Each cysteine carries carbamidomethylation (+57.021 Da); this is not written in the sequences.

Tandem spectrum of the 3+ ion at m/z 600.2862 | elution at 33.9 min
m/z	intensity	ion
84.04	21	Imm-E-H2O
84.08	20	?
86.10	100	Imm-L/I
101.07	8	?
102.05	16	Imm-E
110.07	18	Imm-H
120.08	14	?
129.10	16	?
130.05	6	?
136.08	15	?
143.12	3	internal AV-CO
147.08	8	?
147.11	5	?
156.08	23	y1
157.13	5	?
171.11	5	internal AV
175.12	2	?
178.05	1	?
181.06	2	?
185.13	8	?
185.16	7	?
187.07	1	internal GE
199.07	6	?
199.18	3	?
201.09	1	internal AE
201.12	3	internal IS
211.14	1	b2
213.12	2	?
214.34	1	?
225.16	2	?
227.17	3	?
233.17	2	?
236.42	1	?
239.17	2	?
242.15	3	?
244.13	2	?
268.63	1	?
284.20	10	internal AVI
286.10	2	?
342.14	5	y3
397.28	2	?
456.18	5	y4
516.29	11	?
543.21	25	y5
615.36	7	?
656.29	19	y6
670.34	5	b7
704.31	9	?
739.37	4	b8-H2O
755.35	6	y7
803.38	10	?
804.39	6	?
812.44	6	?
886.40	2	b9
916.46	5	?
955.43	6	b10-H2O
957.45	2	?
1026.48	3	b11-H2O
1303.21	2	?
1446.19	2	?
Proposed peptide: LPATSAESESAVISNGEH
How sure: 99%
Runners-up: none
Modifications: none; Calculated mass: 1797.8381 Da; Cleavages seen: 9 of 17; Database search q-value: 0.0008; Source protein: Hydroxymethylglutaryl-CoA synthase, cytoplasmic (Hmgcs1, Q8JZK9); Residues: 503-520; Residues whose order the peaks leave open: L1-P2, A3-E7, S8-E9, S10-A11, G16-E17

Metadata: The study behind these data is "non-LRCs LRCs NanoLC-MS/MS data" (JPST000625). The material is from Mus musculus. Sample details: material: neural progenitor cells (CD133+CD24–), lateral ganglionic eminence; genotype: Tet-on H2B-GFP transgenic; treatment: doxycycline pulse at E9.5; time: embryonic day 17.5. For digestion, trypsin was used. Mass spectrometer: Q Exactive.